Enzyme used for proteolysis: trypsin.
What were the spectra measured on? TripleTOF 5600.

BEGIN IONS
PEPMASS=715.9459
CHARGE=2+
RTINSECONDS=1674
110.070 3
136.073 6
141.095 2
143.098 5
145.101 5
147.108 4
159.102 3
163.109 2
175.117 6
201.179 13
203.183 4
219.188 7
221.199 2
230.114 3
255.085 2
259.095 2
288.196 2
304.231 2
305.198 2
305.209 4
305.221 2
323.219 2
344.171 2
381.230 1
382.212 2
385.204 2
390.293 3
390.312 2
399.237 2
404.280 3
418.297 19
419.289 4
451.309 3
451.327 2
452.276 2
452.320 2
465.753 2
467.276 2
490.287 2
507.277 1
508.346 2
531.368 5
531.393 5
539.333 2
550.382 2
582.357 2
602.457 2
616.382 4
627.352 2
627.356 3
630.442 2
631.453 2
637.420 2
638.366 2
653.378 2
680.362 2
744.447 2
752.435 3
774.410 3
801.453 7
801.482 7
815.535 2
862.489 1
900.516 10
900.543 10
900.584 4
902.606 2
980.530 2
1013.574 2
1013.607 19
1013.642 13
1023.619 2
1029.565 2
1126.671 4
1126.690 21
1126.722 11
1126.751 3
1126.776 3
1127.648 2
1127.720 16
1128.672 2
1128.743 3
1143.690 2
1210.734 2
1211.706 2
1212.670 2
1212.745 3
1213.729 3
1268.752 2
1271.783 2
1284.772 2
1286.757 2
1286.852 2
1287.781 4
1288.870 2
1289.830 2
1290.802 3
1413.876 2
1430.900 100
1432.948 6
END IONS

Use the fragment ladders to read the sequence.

Precursor: m/z 715.9459; charge: 2+; neutral mass: 1429.877 Da.

y-ion ladder, read starting at the C-terminus, from H2O plus a proton (19.018):
y1 175.117: +156.099 = R
y ion 616.382: +441.265 = a gap of unknown composition
y ion 744.447: +128.065 = Q
y ion 801.453: +57.006 = G
y ion 900.516: +99.063 = V
y ion 1013.607: +113.091 = L/I
How far from the last y ion to MH+? 417.28 = L/I with the terminal +304.21

Starting from a proton (1.007), the b series reads from the N-terminus:
b1 418.297: +417.290 = L/I with the terminal +304.21
b3 630.442: +212.145 = a mass that would fit L/I + V
b5 815.535: +185.093 = a mass that would fit A + N, or G + Q
b ion 1143.690: +328.155 = a gap of unknown composition
MH+ less water exceeds the last b ion by 269.18, corresponding to a mass that would fit L/I + R

The complement of y 175.117 lies 113.08 from b 1143.690: L/I

These singly charged ions give only part of the sequence: [+304.2054]-LLVGQ(328.155 Da)LR. Leu and Ile weigh the same, so both are written L.

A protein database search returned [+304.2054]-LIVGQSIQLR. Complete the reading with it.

Gap 328.155 -> SIQ (328.175)
Its calculated mass is 1429.892 Da, and the precursor gives 1429.877.

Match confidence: confident, 99%
Annotation:
y1: 175.117
y5: 616.382
y6: 744.447
y7: 801.453
y8: 900.516
y9: 1013.607
b1: 418.297
b3: 630.442
b5: 815.535
b8: 1143.690
y3-NH3: 399.237
b8-NH3: 1126.671
a3: 602.457
precursor: 1430.900
cleaved tag: 305.209